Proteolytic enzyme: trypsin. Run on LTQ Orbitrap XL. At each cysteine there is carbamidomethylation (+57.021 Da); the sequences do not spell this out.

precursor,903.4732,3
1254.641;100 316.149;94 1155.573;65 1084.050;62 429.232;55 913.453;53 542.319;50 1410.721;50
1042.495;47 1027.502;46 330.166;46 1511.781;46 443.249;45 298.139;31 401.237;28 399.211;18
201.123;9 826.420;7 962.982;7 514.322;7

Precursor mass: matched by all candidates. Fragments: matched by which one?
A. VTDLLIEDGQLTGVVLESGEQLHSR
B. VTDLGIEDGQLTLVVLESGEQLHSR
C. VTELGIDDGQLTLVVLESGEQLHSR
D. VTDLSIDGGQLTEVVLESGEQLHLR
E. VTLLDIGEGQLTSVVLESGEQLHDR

VTDLLIEDGQLTGVVLESGEQLHSR, choice A.

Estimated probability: 0.99
Assigned peaks:
y3 399.211
y7 826.420
y8 913.453
y9 1042.495
y10 1155.573
y11 1254.641
y13 1410.721
y14 1511.781
y18++ 962.982
y19++ 1027.502
y20++ 1084.050
b2 201.123
b3 316.149
b4 429.232
b5 542.319
b3-H2O 298.139
a4 401.237
a5 514.322
internal TDL 330.166
internal TDLL 443.249